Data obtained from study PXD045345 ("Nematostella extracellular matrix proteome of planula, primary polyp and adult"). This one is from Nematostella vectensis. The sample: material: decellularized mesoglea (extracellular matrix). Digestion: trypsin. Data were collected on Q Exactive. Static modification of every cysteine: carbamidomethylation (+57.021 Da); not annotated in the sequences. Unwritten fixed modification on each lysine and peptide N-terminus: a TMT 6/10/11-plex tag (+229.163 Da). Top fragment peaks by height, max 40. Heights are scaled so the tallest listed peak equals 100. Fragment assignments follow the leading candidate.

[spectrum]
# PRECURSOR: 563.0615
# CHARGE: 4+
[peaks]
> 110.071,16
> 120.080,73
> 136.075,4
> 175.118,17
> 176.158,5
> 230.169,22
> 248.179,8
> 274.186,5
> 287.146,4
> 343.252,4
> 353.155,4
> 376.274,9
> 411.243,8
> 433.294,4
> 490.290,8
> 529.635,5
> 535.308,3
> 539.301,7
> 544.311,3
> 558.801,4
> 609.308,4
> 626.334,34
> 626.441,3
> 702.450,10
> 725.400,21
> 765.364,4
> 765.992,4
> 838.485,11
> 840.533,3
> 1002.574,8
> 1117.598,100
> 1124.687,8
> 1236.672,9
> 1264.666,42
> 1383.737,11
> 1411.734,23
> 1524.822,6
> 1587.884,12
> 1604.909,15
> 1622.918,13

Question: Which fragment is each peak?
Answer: y(1) +R 175.12 | y(2) +V 274.19 | y(3) +H 411.24 | y(4) +Q 539.30 | y(5) +S 626.33 | y(6) +V 725.40 | y(7) +L 838.49 | b(2) +KD 702.45 | b(4) +WN 1002.57 | b(5) +D 1117.60 | b(6) +F 1264.67 | b(7) +F 1411.73 | b(8) +L 1524.82 | y(5)-NH3 609.31 | a(6) 1236.67 | a(7) 1383.74 | precursor-NH3⁴⁺ 558.80 | SQH internal 353.16 | immonium H 110.07 | immonium F 120.08 | tag ion 230.17

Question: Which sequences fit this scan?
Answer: KDWNDFFLVSQHVR 99%

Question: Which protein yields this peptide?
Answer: Piwi2 (A0A286RTI8), residues 968 to 981; number of other genes with the same peptide: 1.

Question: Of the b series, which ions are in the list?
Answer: b2, b4, b5, b6, b7 and b8.

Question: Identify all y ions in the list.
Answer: y1, y2, y3, y4, y5, y6 and y7.

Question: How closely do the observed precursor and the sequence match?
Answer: Computed m/z 563.0612, giving +0.5 ppm error.